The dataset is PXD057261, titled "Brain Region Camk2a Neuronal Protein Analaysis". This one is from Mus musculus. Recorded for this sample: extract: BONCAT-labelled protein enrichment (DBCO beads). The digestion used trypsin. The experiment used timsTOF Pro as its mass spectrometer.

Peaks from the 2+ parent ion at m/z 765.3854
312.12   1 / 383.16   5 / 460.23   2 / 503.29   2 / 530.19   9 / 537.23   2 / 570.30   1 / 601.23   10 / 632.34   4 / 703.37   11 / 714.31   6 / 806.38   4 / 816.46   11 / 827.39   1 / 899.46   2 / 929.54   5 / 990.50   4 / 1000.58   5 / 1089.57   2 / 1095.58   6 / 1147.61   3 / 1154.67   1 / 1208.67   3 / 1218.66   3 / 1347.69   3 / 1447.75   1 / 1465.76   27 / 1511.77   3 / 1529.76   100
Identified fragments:
| m/z | ion |
|---|---|
| 312.12 | b3+ |
| 383.16 | b4+ |
| 503.29 | y4+ |
| 530.19 | b5+ |
| 537.23 | b6-CH4SO+ |
| 601.23 | b6+ |
| 632.34 | y5+ |
| 703.37 | y6+ |
| 714.31 | b7+ |
| 816.46 | y7+ |
| 827.39 | b8+ |
| 929.54 | y8+ |
| 1000.58 | y9+ |
| 1147.61 | y10+ |
| 1218.66 | y11+ |
| 1347.69 | y12+ |
| 1529.76 | precursor+ |
Potential peptides:
1. (-17.03)-QAEAM(+15.99)ALLAEAERK 0.99
Modifications: cyclisation to pyroglutamate on the N-terminus and oxidation on M5; Molecular formula: C64H108N18O23S; Error: +0.5 ppm; Protein match: Alpha-soluble NSF attachment protein (Napa, Q9DB05); Protein's organism: Mus musculus